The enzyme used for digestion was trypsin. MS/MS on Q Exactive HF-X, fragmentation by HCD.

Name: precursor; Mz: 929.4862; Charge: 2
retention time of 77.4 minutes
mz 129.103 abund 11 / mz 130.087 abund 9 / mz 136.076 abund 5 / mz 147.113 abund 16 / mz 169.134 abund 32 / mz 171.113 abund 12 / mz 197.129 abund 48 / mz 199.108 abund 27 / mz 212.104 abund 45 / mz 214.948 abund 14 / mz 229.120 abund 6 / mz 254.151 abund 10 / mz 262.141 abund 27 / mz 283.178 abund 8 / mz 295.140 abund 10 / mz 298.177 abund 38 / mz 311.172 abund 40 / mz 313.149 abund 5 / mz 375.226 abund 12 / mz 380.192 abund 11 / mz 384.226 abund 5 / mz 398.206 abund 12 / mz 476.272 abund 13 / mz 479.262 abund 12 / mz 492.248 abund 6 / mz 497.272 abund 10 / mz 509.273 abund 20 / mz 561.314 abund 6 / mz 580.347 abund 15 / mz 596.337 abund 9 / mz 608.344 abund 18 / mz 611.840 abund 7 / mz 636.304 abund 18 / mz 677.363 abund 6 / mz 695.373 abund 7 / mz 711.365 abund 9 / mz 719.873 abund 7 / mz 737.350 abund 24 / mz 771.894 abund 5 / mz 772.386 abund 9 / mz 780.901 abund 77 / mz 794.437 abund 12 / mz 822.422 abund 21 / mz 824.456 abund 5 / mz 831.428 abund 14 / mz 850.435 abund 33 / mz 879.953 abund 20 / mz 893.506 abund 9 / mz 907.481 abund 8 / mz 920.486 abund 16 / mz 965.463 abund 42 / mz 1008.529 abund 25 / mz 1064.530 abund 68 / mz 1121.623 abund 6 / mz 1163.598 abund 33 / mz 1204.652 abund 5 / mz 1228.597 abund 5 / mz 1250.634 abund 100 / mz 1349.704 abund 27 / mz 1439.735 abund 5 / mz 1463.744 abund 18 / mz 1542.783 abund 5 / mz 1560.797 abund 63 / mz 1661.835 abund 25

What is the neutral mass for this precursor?
1856.958 Da, where the mass equals 2 times (m/z − 1.00728).

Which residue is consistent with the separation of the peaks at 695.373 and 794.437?
The residue mass of valine (V) is 99.068, which matches the gap of 99.064.

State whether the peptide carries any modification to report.
Yes. To report: carbamidomethylation on C13.

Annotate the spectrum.
y1 at 147.113, y2 at 262.141, y3 at 375.226, y4 at 476.272, y5 at 636.304, y6 at 737.350, y7 at 850.435, y8 at 965.463, y9 at 1064.530, y10 at 1163.598, y11 at 1250.634, y12 at 1349.704, y13 at 1463.744, y14 at 1560.797, y14++ at 780.901, y15 at 1661.835, y15++ at 831.428, y16++ at 879.953, b2 at 197.129, b3 at 298.177, b5 at 509.273, b6 at 608.344, b7 at 695.373, b8 at 794.437, b9 at 893.506, b10 at 1008.529, b11 at 1121.623, y1-H2O at 129.103, y1-NH3 at 130.087, y14-H2O at 1542.783, y14-H2O++ at 771.894, y14-NH3++ at 772.386, y15-H2O++ at 822.422, b5-NH3 at 492.248, b7-H2O at 677.363, b12-H2O at 1204.652, a2 at 169.134, a6 at 580.347, prec-H2O++ at 920.486, int(PT-CO) at 171.113, int(PT) at 199.108, int(PN) at 212.104, int(DL) at 229.120, int(TPN-H2O) at 295.140, int(PNV) at 311.172, int(TPN) at 313.149, int(PNVS) at 398.206, int(PNVSV) at 497.272, int(PNVSVV) at 596.337

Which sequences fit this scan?
VPTPNVSVVDLTC[Carbamidomethyl]TLDK
Probability correct: 99%
Next best: nothing close

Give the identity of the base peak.
Identity of m/z 1250.634: y11 - the last 11 residues (SVVDLTCTLDK), charge 1+.

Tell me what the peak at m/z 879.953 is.
m/z 879.953 is y16++: the last 16 residues (PTPNVSVVDLTCTLDK), charge 2+.

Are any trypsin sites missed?
No.

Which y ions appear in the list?
y1, y2, y3, y4, y5, y6, y7, y8, y9, y10, y11, y12, y13, y14, y15 and y16.